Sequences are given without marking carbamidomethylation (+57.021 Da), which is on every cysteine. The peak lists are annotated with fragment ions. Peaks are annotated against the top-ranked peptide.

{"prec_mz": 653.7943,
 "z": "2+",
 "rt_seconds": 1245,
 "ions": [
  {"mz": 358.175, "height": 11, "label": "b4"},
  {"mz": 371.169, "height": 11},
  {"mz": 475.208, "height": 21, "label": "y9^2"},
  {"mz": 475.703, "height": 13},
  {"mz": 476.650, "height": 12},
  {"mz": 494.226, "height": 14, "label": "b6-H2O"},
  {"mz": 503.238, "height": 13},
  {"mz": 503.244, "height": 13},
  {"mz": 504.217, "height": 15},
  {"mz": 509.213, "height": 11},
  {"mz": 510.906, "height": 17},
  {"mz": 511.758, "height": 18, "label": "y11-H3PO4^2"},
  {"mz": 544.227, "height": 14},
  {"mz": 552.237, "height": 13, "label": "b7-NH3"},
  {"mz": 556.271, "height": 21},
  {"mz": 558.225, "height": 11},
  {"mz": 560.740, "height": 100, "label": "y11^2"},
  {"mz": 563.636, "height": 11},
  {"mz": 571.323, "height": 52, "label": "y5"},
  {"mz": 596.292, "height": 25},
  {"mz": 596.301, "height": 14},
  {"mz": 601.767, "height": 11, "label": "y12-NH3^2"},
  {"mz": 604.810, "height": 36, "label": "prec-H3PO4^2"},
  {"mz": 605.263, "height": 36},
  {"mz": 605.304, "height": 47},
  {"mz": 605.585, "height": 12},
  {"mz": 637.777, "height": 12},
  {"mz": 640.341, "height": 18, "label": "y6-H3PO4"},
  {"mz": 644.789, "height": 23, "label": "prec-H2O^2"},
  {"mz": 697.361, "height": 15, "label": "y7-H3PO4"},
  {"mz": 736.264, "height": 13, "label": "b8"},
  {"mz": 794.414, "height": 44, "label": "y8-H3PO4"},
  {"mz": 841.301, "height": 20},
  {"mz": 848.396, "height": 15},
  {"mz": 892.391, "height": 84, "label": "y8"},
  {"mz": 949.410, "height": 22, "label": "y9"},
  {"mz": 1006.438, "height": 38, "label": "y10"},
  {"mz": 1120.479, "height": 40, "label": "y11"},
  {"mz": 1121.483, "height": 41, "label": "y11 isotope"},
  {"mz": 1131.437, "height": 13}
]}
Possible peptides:
* SVNGGPGS[Phospho]PDLAR (high, 99%)
Mods: phosphorylation on S8; Elemental formula: C50H84N17O22P; Precursor mass error: +2.0 ppm; Share of listed intensity explained: 63%; Bond coverage: 5 of 12; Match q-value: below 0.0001; Order not fixed by the main ion series: S1-V2, P6-S8, P9-R13

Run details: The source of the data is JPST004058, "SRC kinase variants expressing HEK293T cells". The sample was prepared from Homo sapiens. Enzymatic digestion was performed using trypsin.